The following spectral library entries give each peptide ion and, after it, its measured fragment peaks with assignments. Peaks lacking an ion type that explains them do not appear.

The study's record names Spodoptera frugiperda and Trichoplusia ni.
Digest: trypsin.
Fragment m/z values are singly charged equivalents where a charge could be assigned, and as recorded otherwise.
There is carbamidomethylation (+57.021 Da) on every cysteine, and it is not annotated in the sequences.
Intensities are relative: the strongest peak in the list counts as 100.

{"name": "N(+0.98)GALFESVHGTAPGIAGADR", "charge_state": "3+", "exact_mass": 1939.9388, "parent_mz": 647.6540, "data": [[120.081, 6, "F immonium"], [145.061, 7, "a2"], [155.082, 6, "internal-PG"], [157.134, 3, "internal-AL-28"], [173.056, 53, "b2"], [175.120, 16, "y1"], [185.128, 2, "internal-AL"], [216.098, 10, "a3"], [233.165, 3, "internal-LF-28"], [244.093, 72, "b3"], [261.159, 2, "internal-LF"], [277.118, 6, "internal-FE"], [346.142, 8, "internal-FES-18"], [357.177, 11, "b4"], [364.152, 3, "internal-FES"], [367.173, 2, "internal-HGTA"], [418.205, 18, "y4"], [489.242, 38, "y5"], [602.326, 6, "y6"], [611.323, 3, "y13(2+)"], [659.351, 19, "y7"], [756.401, 93, "y8"], [827.439, 20, "y9"], [928.486, 15, "y10"], [967.499, 3, "y11-18"], [985.506, 77, "y11"], [1104.555, 16, "y12-18"], [1122.567, 88, "y12"], [1167.550, 4, "b12-18"], [1185.559, 7, "b12"], [1308.664, 12, "y14"], [1437.714, 22, "y15"], [1566.767, 14, "y16-18"], [1584.778, 100, "y16"], [1697.865, 43, "y17"]]}
Probability correct: 90%

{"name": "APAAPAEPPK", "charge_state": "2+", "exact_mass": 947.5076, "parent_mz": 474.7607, "data": [[129.102, 10, "y1-18"], [141.102, 32, "a2"], [147.113, 2, "y1"], [169.097, 40, "b2"], [222.125, 4, "b3-18"], [240.135, 46, "b3"], [244.166, 14, "y2"], [283.176, 9, "a4"], [298.138, 8, "internal-PAE"], [311.173, 13, "b4"], [319.678, 5, "y6(2+)"], [341.218, 100, "y3"], [537.270, 10, "internal-PAAPAE"], [638.351, 70, "y6"], [709.384, 26, "y7"], [780.424, 50, "y8"], [877.475, 38, "y9"]]}
Probability correct: 99%

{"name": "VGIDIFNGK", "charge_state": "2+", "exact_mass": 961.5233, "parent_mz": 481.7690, "data": [[120.080, 28, "F immonium"], [129.102, 11, "a2"], [147.112, 8, "y1"], [157.097, 9, "b2"], [204.135, 8, "y2"], [270.183, 5, "b3"], [286.143, 7, "internal-GID"], [318.178, 33, "y3"], [385.211, 8, "b4"], [465.249, 45, "y4"], [578.335, 37, "y5"], [693.357, 100, "y6"], [806.447, 18, "y7"], [846.441, 7, "y8-17"], [863.466, 86, "y8"]]}
Probability correct: 99%

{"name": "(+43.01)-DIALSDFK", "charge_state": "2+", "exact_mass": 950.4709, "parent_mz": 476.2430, "data": [[120.081, 4, "F immonium"], [129.102, 7, "y1-18"], [130.087, 3, "y1-17"], [131.045, 7, "a1"], [147.113, 10, "y1"], [157.134, 7, "internal-IA-28"], [159.040, 8, "b1"], [183.113, 2, "internal-LS-18"], [185.129, 7, "internal-IA"], [201.124, 32, "internal-LS"], [203.067, 1, "internal-SD"], [244.130, 5, "a2"], [272.124, 37, "b2"], [276.171, 4, "y2-18"], [294.181, 49, "y2"], [298.140, 3, "internal-LSD-18"], [316.151, 7, "internal-LSD"], [343.161, 16, "b3"], [350.134, 2, "internal-SDF"], [387.188, 6, "internal-ALSD"], [391.198, 1, "y3-18"], [409.208, 11, "y3"], [463.220, 2, "internal-LSDF"], [478.228, 3, "y4-18"], [496.241, 37, "y4"], [591.314, 3, "y5-18"], [609.325, 53, "y5"], [662.353, 4, "y6-18"], [680.362, 100, "y6"], [793.444, 12, "y7"]]}
Probability correct: 85%